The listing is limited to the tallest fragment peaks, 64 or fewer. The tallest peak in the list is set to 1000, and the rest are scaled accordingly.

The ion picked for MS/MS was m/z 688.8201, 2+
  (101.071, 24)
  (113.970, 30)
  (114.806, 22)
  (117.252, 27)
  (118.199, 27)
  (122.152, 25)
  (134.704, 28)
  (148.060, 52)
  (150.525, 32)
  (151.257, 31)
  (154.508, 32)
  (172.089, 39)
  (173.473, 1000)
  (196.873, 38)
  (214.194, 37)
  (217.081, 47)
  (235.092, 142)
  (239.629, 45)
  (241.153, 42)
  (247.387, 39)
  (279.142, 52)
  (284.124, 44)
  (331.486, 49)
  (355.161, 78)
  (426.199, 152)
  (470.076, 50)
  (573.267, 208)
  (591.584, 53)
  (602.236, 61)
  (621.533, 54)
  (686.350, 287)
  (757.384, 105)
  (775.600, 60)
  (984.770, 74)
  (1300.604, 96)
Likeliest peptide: DPAAAFLAQQESE
Confidence: 99%
Monoisotopic mass: 1375.6256 Da
Error: +0.1 ppm
Intensity explained: 38%
Bond coverage: 8 of 12
Fragment ions: 686.350 b7+ | 573.267 b6+ | 426.199 b5+ | 235.092 y2+ | 757.384 b8+ | 355.161 b4+ | 602.236 y5-H2O+ | 148.060 y1+ | 217.081 y2-H2O+ | 284.124 b3+ | 101.071 Q immonium

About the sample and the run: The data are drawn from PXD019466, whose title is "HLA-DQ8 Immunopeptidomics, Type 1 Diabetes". Organism: Homo sapiens. Peptides presented by HLA-DQ8 were immunopurified from one EBV-transformed B lymphoblastoid cell line to identify linear, spliced and modified peptides. The design is a single sample split into HPLC fractions, with no comparison between conditions. Sample conditions: material: B lymphoblastoid cells (EBV-transformed), HLA-DQ8 immunopurified peptides; extract: anti-HLA-DQ immunoaffinity, acid elution. Peptides analyzed as is, no protease digest. Instrument = Orbitrap Fusion.